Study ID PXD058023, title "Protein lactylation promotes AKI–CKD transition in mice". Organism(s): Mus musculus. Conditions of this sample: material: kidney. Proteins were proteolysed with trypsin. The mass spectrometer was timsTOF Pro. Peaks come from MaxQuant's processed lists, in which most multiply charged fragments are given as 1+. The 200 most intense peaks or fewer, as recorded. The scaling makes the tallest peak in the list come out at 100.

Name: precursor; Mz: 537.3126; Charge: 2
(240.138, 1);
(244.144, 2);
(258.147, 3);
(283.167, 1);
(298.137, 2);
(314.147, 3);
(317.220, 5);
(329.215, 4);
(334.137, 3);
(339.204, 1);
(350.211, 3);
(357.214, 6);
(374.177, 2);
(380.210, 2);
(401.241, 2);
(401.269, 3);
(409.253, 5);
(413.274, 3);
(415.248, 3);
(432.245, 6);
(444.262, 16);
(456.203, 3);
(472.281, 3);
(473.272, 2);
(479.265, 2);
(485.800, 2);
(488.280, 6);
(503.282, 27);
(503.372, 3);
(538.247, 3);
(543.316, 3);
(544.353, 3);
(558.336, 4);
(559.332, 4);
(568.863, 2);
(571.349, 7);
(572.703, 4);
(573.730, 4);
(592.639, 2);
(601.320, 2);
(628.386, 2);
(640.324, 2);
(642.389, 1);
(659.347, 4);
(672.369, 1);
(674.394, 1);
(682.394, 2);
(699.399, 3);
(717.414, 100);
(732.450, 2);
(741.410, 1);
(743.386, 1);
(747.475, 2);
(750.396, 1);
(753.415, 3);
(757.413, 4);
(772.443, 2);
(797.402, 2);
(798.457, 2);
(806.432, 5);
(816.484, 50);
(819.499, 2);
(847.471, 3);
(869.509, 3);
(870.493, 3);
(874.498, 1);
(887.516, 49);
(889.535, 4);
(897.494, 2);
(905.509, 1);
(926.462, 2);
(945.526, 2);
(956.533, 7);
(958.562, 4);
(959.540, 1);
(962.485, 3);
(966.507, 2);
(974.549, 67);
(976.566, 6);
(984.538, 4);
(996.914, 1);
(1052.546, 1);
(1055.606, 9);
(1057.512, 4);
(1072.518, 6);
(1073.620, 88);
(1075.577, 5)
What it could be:
1. VSAVK[hydroxyisobutyryl]ADLGK	strong
Chemical formula: C47H84N12O16
Theoretical neutral mass: 1072.6128 Da
Precursor mass error: -2.0 ppm
Intensity explained: 72%
Bonds covered: 8 of 9
Observed mass: 1072.611 Da
Order not shown by the fragments: G9-K10
Peaks accounted for: 240.138 b3-H2O | 258.147 b3 | 317.220 y3 | 339.204 b4-H2O | 350.211 y6-H2O++ | 357.214 b4 | 432.245 y4 | 444.262 y8++ | 479.265 y9-NH3++ | 503.282 y5 | 571.349 b5 | 642.389 b6 | 699.399 y6-H2O | 717.414 y6 | 757.413 b7 | 798.457 y7-H2O | 816.484 y7 | 869.509 y8-H2O | 870.493 b8 | 887.516 y8 | 956.533 y9-H2O | 974.549 y9 | 1073.620 parent